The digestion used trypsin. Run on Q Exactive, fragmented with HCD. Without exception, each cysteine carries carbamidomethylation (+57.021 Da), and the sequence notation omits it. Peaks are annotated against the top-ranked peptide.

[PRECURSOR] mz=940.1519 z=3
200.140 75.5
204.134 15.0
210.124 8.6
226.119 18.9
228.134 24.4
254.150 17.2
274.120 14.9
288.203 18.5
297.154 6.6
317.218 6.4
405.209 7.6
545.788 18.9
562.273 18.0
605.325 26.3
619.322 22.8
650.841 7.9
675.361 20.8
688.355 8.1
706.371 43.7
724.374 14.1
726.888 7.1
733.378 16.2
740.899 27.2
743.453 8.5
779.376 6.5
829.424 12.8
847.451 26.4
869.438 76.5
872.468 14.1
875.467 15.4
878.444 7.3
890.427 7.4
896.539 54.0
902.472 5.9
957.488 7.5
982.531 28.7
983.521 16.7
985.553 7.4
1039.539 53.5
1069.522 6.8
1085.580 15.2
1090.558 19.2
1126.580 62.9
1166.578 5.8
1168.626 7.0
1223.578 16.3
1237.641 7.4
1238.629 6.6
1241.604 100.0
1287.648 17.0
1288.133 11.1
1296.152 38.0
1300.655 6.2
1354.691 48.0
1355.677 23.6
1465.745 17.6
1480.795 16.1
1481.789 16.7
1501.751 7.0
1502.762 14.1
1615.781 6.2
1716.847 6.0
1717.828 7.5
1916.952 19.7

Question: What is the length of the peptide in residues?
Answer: It has 25 residues.

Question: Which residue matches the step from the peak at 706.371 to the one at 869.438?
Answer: Here the gap is 163.067, a match for tyrosine (Y) with its residue mass of 163.063.

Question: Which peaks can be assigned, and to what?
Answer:
mz,ion
200.140,a2
210.124,b2-H2O
226.119,internal-PQ
228.134,b2
297.154,internal-PQA
405.209,y3
562.273,internal-PQAQH
605.325,y5
650.841,b12-NH3++
675.361,internal-PQAQHI
688.355,y6-H2O
706.371,y6
724.374,b13-NH3++
869.438,y7
902.472,b8
982.531,y8
1039.539,y9
1085.580,b10-NH3
1126.580,y10
1223.578,y11-H2O
1238.629,y22-H2O++
1241.604,y11
1287.648,y23-NH3++
1296.152,y23++
1300.655,b12-NH3
1354.691,y12
1501.751,y13
1615.781,y14
1716.847,y15
1916.952,y17

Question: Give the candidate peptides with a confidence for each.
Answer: QVPQAQHISLTNFLDSGLYTSLTER
Estimated confidence: firm
Close rivals: -

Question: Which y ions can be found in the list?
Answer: y3, y5, y6, y7, y8, y9, y10, y11, y12, y13, y14, y15, y17 and y23.

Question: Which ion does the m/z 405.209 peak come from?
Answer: m/z 405.209 corresponds to y3, i.e. the last 3 residues (TER), charge 1+.